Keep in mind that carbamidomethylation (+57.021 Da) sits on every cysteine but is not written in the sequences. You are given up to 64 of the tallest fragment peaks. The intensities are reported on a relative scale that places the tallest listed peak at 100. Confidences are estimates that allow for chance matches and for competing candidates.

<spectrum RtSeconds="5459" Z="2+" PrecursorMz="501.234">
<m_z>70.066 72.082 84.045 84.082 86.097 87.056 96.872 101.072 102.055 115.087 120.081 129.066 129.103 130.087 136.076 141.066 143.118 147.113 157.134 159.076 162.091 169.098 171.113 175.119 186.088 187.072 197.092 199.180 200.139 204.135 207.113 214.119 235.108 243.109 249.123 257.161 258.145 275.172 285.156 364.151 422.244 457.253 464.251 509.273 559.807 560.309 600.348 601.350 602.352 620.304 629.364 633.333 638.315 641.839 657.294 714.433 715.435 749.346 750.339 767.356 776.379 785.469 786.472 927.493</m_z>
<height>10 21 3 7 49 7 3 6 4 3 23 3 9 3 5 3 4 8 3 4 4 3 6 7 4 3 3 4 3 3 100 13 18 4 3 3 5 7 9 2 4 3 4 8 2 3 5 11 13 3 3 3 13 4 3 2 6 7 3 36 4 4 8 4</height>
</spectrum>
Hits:
1. SFEESFQK - confident
Bonds covered: 6 of 7; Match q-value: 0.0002
Assigned peaks:
* 207.113 = a2
* 767.356 = y6
* 120.081 = F immonium
* 235.108 = b2
* 638.315 = y5
* 129.103 = y1-H2O
* 147.113 = y1
* 509.273 = y4
* 749.346 = y6-H2O
* 275.172 = y2
* 84.082 = K-NH3 immonium
* 101.072 = Q immonium
* 258.145 = y2-NH3
* 102.055 = E immonium
* 422.244 = y3
* 257.161 = y2-H2O
* 620.304 = y5-H2O
* 750.339 = y6-NH3
* 84.045 = E-H2O immonium
* 130.087 = y1-NH3
* 364.151 = b3

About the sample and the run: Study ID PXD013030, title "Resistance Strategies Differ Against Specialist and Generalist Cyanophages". The sample: organism: Synechococcus; treatment: cyanophage infection. Digestion protease: trypsin. Mass spectrometer Q Exactive, fragmentation HCD.